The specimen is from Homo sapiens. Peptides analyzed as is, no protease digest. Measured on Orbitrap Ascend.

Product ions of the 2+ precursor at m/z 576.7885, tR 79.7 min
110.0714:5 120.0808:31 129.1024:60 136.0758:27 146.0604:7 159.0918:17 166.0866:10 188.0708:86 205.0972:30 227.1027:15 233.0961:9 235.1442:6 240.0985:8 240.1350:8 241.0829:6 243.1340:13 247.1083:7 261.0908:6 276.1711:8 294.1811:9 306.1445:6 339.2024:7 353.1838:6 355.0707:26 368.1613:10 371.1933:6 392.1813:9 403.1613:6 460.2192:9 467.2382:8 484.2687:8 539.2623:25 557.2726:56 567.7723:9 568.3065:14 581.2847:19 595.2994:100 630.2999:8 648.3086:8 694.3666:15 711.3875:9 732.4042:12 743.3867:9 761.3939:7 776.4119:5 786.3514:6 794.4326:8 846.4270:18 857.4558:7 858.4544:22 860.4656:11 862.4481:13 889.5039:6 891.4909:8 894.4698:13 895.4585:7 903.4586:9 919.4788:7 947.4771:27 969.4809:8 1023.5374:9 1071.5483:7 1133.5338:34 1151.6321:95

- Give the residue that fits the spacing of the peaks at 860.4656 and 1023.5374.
  The match is tyrosine (Y): gap 163.0718, residue mass 163.0633.

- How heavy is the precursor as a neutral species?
  The value is 1151.562 Da, the product of (m/z − 1.00728) and 2.

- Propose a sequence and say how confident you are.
  EYQARIPEF [firm, 99%]

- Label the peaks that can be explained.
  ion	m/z
immonium F	120.0808
immonium Y	136.0758
y1	166.0866
y3	392.1813
b3-18	403.1613
b5-18	630.2999
b5	648.3086
y6	732.4042
b6-18	743.3867
b6	761.3939
b7	858.4544
y7	860.4656
b8-18	969.4809
y8	1023.5374
Probably mixed in: RYFQPPGTW/2 at m/z 576.28, with y1 205.0972, y2 306.1445, y4 460.2192, b3 467.2382, y5 557.2726, b4 595.2994, b7 846.4270, b8 947.4771